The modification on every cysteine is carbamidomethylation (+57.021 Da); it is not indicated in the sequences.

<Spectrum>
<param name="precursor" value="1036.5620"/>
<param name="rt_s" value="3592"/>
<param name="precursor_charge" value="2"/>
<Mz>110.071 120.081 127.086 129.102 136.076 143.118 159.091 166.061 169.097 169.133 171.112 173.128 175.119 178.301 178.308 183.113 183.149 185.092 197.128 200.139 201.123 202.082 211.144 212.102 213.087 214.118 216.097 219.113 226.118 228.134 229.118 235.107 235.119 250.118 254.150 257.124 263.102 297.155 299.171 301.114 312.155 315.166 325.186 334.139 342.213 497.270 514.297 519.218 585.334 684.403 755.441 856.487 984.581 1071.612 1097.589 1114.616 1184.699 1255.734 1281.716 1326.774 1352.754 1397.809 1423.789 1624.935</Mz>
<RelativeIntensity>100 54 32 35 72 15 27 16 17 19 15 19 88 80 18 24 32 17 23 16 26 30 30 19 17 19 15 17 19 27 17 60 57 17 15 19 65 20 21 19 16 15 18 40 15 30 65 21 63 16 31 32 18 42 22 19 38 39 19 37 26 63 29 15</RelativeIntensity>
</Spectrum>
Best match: unknown
Precursor neutral mass: 2071.109 Da

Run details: Source species: Scylla paramamosain. Enzyme: trypsin. Data were collected with HCD fragmentation on Orbitrap Fusion Lumos.